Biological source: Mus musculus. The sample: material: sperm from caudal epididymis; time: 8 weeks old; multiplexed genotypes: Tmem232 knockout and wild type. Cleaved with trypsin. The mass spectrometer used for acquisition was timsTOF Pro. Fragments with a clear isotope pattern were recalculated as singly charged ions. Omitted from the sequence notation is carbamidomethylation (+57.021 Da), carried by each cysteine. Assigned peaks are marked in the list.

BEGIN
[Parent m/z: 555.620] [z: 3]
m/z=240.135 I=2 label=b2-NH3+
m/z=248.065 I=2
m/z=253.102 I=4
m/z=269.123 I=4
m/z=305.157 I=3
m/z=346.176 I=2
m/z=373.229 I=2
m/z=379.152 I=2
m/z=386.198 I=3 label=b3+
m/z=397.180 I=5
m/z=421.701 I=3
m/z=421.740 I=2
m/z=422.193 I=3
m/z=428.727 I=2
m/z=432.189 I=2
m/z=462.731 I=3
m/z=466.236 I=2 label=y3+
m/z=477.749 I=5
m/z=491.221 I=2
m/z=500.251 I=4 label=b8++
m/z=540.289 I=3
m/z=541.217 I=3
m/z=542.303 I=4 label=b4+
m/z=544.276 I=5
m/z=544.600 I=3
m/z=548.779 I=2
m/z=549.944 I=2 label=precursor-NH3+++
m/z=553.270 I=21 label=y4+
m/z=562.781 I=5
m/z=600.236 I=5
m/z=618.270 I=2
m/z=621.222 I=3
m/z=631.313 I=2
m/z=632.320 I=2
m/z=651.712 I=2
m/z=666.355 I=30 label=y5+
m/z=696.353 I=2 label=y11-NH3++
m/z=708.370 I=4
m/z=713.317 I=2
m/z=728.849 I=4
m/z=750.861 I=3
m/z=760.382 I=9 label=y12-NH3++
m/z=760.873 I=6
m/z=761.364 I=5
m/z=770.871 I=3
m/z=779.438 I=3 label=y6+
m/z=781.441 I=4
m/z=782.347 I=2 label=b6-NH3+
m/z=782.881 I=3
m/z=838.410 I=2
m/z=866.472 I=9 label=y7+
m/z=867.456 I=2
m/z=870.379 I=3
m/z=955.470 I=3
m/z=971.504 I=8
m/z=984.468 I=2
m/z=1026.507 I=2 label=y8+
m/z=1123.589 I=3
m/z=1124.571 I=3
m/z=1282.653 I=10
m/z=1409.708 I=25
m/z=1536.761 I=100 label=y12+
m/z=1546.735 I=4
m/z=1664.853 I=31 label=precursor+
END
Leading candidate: KQERPCSLLSYQR
Certainty: almost certain, 99%
Mods: only the fixed ones
Calculated mass: 1663.8464 Da
Share of listed intensity explained: 55%
Backbone bonds with an ion: 9 of 12
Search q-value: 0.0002
Protein: Calicin (Ccin, Q8CDE2)
Protein positions: 261-273
Species: Mus musculus
Residues whose order the peaks leave open: Q2-E3, Y11-R13